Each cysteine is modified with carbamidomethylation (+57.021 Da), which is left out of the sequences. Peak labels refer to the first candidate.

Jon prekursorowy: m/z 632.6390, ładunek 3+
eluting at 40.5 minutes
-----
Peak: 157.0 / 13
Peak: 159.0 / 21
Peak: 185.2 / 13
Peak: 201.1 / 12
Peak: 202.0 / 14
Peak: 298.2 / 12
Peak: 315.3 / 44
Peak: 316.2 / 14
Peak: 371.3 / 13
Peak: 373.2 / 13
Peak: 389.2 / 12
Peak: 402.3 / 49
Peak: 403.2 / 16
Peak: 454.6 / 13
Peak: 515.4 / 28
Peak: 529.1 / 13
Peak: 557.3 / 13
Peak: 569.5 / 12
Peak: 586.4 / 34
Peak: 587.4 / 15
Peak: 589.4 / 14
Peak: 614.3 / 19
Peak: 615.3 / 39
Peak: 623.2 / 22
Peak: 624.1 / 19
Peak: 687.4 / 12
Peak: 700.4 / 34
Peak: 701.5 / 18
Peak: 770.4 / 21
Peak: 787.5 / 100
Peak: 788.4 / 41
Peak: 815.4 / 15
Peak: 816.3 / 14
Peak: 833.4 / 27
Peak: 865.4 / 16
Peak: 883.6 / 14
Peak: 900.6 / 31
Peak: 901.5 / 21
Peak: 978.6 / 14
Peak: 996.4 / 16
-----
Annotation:
y3 +PAK 315.3
y4 +S 402.3
y5 +L 515.4
y6 +A 586.4
y7 +N 700.4
y8 +S 787.5
y9 +L 900.6
b3 +WSD 389.2
b7 833.4
b8 +Y 996.4
y3-NH3 298.2
y8-NH3 770.4
y9-NH3 883.6
b3-H2O 371.3
b5-H2O 557.3
b7-H2O 815.4
immonium W 159.0
y4 isotope 403.2
y6 isotope 587.4
y7 isotope 701.5
y8 isotope 788.4
y9 isotope 901.5
Peptide matches:
#1 WSDSVEEYLSNALSPAK | confident, 99%
Modified residues: none | Molecular formula: C84H126N20O30 | Calculated monoisotopic mass: 1894.8949 Da | Share of listed intensity explained: 67% | Bonds covered: 9 of 16 | Order not shown by the fragments: W1-D3, S4-E7, P15-K17

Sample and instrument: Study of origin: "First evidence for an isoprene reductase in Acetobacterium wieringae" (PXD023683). Conditions of this sample: organism: enrichment culture (Acetobacterium wieringae and Comamonas sp.); material: cells; medium: H2/bicarbonate minimal medium; treatment: isoprene; time: 10 days. The protein sample was treated with trypsin for digestion. MS2 spectra: HCD, acquired on Orbitrap Fusion Lumos. Expect fragment mass errors of up to 0.5 m/z.